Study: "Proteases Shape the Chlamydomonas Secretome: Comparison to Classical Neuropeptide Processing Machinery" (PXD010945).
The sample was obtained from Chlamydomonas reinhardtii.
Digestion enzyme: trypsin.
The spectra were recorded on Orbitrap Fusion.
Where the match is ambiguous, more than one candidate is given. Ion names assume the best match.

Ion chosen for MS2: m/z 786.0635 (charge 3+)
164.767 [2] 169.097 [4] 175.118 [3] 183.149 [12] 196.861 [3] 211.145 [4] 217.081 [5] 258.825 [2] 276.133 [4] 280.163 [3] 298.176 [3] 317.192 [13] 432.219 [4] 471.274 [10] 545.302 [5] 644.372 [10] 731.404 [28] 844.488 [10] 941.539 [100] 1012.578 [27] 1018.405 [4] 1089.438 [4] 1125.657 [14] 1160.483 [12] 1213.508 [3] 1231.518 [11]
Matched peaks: 175.118 [y1] | 317.192 [y3] | 432.219 [y4] | 545.302 [y5] | 644.372 [y6] | 731.404 [y7] | 844.488 [y8] | 941.539 [y9] | 471.274 [y9++] | 1012.578 [y10] | 1125.657 [y11] | 276.133 [b3] | 1018.405 [b11] | 1089.438 [b12] | 1160.483 [b13] | 1231.518 [b14] | 1213.508 [b14-H2O] | 169.097 [AP internal] | 183.149 [PL-CO internal] | 211.145 [PL internal] | 280.163 [PLS-H2O internal] | 298.176 [PLS internal]
Ranking:
- GAFEEGPDGSAAAALAPLSVLDAAR, almost certain, 99%
PTMs: none | Elemental formula: C102H162N28O36 | Precursor error: -0.8 ppm | Bonds covered: 14 of 24 | Measured neutral mass: 2355.169 Da | Residues the ladder does not order: G1-F3, E4-A11